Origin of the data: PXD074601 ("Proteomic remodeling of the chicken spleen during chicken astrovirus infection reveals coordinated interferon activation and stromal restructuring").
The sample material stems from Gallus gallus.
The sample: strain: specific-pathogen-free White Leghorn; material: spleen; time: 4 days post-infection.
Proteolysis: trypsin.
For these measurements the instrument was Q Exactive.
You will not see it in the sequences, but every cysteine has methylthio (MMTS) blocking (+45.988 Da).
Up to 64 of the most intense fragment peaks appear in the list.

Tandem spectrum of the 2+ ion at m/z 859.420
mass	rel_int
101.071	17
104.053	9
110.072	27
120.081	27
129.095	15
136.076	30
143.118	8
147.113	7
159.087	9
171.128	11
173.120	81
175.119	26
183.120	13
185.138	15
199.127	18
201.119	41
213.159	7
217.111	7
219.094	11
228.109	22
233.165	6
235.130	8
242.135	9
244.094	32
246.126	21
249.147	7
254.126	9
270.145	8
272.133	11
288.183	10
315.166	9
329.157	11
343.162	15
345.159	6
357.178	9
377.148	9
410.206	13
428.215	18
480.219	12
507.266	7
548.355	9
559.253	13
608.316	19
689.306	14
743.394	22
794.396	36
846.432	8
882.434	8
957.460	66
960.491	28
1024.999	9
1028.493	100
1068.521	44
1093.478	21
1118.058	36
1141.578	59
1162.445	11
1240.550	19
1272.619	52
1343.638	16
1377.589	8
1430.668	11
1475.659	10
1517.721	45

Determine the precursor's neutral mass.
1716.825 Da, which is the difference m/z − 1.00728 multiplied by 2.

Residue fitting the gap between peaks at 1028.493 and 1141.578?
Here the gap is 113.085, a match for leucine or isoleucine (L/I) with its residue mass of 113.084.

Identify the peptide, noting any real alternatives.
TVSSAMIAYWTNFAR, probability 99%

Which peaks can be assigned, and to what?
104.053 (imm M), 120.081 (imm F), 136.076 (imm Y), 175.119 (y1), 270.145 (b3-H2O), 357.178 (b4-H2O), 377.148 (int SSAM), 428.215 (b5-H2O), 507.266 (y4), 559.253 (b6-H2O), 608.316 (y5), 794.396 (y6), 957.460 (y7), 1028.493 (y8), 1141.578 (y9), 1272.619 (y10), 1517.721 (y13)

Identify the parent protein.
Carboxylic ester hydrolase (CEL, A0A8V1ALS7), residues 495 to 509.